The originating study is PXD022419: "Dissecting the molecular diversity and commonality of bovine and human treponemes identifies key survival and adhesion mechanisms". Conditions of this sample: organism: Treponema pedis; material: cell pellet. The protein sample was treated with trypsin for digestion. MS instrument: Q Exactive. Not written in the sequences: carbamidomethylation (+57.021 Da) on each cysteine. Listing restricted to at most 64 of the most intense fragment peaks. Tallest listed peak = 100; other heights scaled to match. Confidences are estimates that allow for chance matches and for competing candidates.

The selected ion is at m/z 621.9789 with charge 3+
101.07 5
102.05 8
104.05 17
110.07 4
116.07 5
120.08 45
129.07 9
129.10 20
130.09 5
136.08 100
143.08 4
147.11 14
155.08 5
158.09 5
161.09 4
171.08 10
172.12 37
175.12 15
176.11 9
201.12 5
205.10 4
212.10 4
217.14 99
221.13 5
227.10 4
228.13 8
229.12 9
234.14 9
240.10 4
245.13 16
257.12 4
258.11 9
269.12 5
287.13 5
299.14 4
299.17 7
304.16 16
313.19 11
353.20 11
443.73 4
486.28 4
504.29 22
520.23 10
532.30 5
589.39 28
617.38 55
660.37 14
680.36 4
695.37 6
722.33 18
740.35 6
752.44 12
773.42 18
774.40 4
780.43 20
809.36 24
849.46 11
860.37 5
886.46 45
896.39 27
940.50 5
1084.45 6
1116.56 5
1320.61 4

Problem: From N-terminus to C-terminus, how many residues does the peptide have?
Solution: The peptide is 16 residues long.

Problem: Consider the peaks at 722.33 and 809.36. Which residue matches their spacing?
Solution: Observed difference: 87.03. Matching residue: serine (S). Residue mass: 87.03.

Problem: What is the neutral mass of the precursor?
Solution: It is 1862.915 Da, since (m/z − 1.00728) × 3 gives that value.

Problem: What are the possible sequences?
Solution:
#1 RFISIYSTSSTTSEER [90%]

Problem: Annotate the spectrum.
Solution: 102.05 -> Imm-E | 120.08 -> Imm-F | 136.08 -> Imm-Y | 158.09 -> y1-NH3 | 175.12 -> y1 | 201.12 -> IS internal | 287.13 -> y2-NH3 | 304.16 -> y2 | 486.28 -> b4-H2O | 504.29 -> b4 | 520.23 -> y4 | 589.39 -> a5 | 617.38 -> b5 | 722.33 -> y6 | 752.44 -> a6 | 780.43 -> b6 | 809.36 -> y7 | 849.46 -> b7-H2O | 896.39 -> y8